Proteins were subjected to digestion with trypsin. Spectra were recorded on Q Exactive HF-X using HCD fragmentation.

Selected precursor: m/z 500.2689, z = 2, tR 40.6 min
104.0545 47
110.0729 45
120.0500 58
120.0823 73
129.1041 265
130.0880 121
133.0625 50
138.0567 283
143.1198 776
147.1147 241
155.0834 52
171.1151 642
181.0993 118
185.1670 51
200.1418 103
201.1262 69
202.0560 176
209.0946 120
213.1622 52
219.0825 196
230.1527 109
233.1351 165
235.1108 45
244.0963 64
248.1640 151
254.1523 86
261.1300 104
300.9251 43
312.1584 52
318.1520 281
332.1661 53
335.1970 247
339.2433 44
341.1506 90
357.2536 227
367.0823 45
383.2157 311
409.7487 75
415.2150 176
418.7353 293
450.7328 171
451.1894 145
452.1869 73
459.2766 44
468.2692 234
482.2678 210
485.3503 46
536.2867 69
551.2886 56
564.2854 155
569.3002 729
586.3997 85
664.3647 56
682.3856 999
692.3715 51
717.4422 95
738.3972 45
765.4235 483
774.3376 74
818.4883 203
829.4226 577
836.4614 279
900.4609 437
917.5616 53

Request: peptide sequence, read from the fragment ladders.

The neutral mass is 998.523 Da for the 2+ precursor at m/z 500.2689.

In the y series, reading runs from the C-terminus and begins at water plus a proton (19.018):
y1 147.1147: +128.0969 = K
y2 248.1640: +101.0493 = T
y3 335.1970: +87.0330 = S
y4 482.2678: +147.0708 = F
y5 569.3002: +87.0324 = S
y6 682.3856: +113.0854 = L/I
y7 829.4226: +147.0370 = M(+15.99)
y8 900.4609: +71.0383 = A
Whole peptide (MH+) minus the last y ion: 99.07 = V

b ladder from the N-terminus, baseline proton = 1.007:
b2 171.1151: +170.1078 = perhaps A + V, or G + L/I (order unknown)
b3 318.1520: +147.0369 = M(+15.99)

matched_peptide = VAM[Oxidation]LSFSTK; calculated_mass = 998.511 Da. The ladders do not distinguish L from I.

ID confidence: 0.99
Interpreted peaks: immonium M (104.0545), immonium F (120.0823), y1-18 (129.1041), y1-17 (130.0880), a2 (143.1198), y1 (147.1147), b2 (171.1151), int LS (201.1262), int AM[Oxidation] (219.0825), y2-18 (230.1527), int M[Oxidation]L-28 (233.1351), int SF (235.1108), y2 (248.1640), b3-64 (254.1523), int M[Oxidation]L (261.1300), b3 (318.1520), int AM[Oxidation]L (332.1661), y3 (335.1970), y7-64(2+) (383.2157), y7(2+) (415.2150), y8-64(2+) (418.7353), y8(2+) (450.7328), precursor-64(2+) (468.2692), y4 (482.2678), y5-18 (551.2886), y5 (569.3002), y6 (682.3856), y7-64 (765.4235), y7 (829.4226), y8-64 (836.4614), y8 (900.4609)
Another precursor seems to contribute: QPDQIVTMTKPLK/3 at m/z 500.29, with b3 (341.1506), y3 (357.2536), y4 (485.3503), y5 (586.3997), y6 (717.4422), y7 (818.4883), y8 (917.5616)